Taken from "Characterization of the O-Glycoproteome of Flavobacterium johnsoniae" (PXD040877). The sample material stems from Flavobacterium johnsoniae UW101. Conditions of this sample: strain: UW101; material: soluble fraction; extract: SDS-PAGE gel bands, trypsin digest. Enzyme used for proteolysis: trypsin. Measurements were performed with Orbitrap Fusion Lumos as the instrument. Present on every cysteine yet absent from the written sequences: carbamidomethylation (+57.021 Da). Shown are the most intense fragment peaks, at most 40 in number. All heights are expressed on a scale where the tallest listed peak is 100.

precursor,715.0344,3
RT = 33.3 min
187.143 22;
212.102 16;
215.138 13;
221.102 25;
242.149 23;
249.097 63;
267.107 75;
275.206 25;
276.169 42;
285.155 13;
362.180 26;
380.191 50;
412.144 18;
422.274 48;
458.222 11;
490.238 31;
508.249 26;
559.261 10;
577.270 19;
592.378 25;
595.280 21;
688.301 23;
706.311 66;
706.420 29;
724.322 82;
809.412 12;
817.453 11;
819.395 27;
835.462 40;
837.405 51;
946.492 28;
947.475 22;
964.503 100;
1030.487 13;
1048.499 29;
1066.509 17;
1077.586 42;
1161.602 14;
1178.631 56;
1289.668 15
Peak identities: 275.21 is y2, 422.27 is y3, 592.38 is y5, 706.42 is y6, 835.46 is y7, 964.50 is y8, 1077.59 is y9, 1178.63 is y10, 267.11 is b2, 380.19 is b3, 508.25 is b4, 595.28 is b5, 724.32 is b6, 837.41 is b7, 1066.51 is b9, 817.45 is y7-H2O, 946.49 is y8-H2O, 947.48 is y8-NH3, 1289.67 is y11-NH3, 249.10 is b2-H2O, 362.18 is b3-H2O, 490.24 is b4-H2O, 577.27 is b5-H2O, 706.31 is b6-H2O, 819.40 is b7-H2O, 1048.50 is b9-H2O, 809.41 is a7, 187.14 is internal-TI-CO, 215.14 is internal-TI, 242.15 is internal-LQ, 276.17 is internal-FK, 285.16 is internal-NGI, 458.22 is internal-LQSE
Ranked matches:
- EHLQSELQTIEENGIFKK [99%]
Modifications: none
Neutral mass: 2142.081 Da
Order not fixed by the main ion series: E1-H2, G14-I15